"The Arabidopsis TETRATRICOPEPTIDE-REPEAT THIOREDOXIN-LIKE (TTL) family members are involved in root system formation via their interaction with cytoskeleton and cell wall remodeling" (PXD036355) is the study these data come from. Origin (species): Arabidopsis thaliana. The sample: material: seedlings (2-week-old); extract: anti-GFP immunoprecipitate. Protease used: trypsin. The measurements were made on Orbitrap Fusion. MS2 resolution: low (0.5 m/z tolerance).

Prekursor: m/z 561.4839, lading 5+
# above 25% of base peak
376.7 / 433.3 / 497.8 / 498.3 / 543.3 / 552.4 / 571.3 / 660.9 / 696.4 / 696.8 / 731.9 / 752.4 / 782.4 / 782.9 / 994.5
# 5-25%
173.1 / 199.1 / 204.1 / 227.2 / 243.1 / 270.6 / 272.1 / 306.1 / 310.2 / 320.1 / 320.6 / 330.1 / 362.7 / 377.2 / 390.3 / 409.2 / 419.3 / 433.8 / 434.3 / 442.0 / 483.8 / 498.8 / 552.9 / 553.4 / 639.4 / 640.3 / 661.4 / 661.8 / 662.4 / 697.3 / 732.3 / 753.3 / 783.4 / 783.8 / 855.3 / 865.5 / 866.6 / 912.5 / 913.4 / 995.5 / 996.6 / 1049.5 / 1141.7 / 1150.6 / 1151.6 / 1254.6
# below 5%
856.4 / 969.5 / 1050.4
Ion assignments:
m/z 270.6: b4++
m/z 272.1: b2
m/z 310.2: y2
m/z 320.1: b5++
m/z 362.7: y5++
m/z 376.7: b6++
m/z 409.2: b3
m/z 433.3: b7++
m/z 497.8: b8++
m/z 552.4: y4
m/z 571.3: b9++
m/z 639.4: b5
m/z 640.3: b5 M+1
m/z 660.9: y11++
m/z 696.4: y12++
m/z 731.9: y13++
m/z 752.4: b6
m/z 753.3: b6 M+1
m/z 782.4: y14++
m/z 855.3: y6
m/z 856.4: y6 M+1
m/z 865.5: b7
m/z 912.5: y7
m/z 994.5: b8
m/z 995.5: b8 M+1
m/z 1049.5: y8
m/z 1050.4: y8 M+1
m/z 1141.7: b9
m/z 1150.6: y9
m/z 1151.6: y9 M+1
Match: RDHMVLLEFVTAAGITHGMD(cam)ELYK
ID confidence: very weak
Not ruled out: RDHMVLLEFVTAAGITH(cam)GMDELYK (very weak); RDHMVLLEFVTAAGITHGM(cam)DELYK (very weak)